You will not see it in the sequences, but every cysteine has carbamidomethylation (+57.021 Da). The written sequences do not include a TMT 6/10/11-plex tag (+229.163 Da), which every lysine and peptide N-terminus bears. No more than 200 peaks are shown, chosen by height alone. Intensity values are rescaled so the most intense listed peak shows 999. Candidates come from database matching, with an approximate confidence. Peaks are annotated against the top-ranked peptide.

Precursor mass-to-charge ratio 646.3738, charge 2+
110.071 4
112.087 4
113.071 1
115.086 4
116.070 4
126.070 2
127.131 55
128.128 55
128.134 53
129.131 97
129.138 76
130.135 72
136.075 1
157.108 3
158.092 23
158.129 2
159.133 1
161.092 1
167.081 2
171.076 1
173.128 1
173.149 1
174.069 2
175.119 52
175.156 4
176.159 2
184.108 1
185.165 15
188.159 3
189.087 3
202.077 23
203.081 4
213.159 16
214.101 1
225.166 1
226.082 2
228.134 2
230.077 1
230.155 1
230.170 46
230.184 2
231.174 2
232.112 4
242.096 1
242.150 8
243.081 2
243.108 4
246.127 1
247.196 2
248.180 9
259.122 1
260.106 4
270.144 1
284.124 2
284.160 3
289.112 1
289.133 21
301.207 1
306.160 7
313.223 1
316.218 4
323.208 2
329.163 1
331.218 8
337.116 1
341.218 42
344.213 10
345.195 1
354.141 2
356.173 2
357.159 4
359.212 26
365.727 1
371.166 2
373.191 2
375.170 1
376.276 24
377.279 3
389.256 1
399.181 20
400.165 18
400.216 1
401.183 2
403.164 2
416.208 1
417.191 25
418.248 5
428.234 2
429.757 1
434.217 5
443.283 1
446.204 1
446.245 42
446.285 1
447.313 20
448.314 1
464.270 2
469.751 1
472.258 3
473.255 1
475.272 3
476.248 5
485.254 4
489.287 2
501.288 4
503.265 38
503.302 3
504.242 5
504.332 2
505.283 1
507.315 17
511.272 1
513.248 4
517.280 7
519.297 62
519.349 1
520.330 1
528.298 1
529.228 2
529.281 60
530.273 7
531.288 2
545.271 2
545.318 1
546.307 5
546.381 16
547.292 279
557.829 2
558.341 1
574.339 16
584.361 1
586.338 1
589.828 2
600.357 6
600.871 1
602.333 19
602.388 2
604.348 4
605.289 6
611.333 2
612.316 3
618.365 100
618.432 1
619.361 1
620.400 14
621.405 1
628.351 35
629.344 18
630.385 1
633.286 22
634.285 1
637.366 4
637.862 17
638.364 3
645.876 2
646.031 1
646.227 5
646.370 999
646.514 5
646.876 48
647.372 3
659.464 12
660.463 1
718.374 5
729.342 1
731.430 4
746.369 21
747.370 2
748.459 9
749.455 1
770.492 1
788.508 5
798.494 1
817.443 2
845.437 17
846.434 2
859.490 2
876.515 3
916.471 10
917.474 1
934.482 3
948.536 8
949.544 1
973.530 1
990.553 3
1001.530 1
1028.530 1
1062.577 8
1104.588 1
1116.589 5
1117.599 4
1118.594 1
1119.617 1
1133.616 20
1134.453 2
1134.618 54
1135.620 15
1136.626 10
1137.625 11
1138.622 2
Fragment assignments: 376.276 y1, 447.313 y2, 546.381 y3, 659.464 y4, 788.508 y5, 948.536 y6, 344.213 b1, 504.242 b2, 633.286 b3, 746.369 b4, 845.437 b5, 916.471 b6, 770.492 y5-H2O, 729.342 b4-NH3, 316.218 a1, 476.248 a2, 605.289 a3, 718.374 a4, 817.443 a5, 637.366 precursor-H2O^2, 637.862 precursor-NH3^2, 646.370 precursor^2, 230.170 cleaved tag, 127.131 tag reporter, 128.128 tag reporter, 128.134 tag reporter, 129.131 tag reporter, 129.138 tag reporter, 130.135 tag reporter, 231.174 cleaved tag iso1, 377.279 y1 iso1, 448.314 y2 iso1, 634.285 b3 iso1, 638.364 precursor-NH3^2 iso1, 646.876 precursor^2 iso1, 660.463 y4 iso1, 747.370 b4 iso1, 846.434 b5 iso1, 917.474 b6 iso1, 949.544 y6 iso1
Sequence: NCEIVAK 0.90
Modifications: only the fixed ones | Calculated mass: 1290.7372 Da | Bonds covered: 6 of 6

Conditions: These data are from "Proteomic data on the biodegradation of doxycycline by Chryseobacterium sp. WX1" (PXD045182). The specimen is from Chryseobacterium sp. P567. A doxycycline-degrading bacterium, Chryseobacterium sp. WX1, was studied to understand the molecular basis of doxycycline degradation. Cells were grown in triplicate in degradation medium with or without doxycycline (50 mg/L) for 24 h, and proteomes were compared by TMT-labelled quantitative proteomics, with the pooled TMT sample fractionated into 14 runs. The sample: strain: WX1; material: cells; time: 24 h; medium: doxycycline degradation medium. The digesting enzyme was trypsin. Fragmentation was carried out by HCD, with Orbitrap Exploris 480 as the instrument.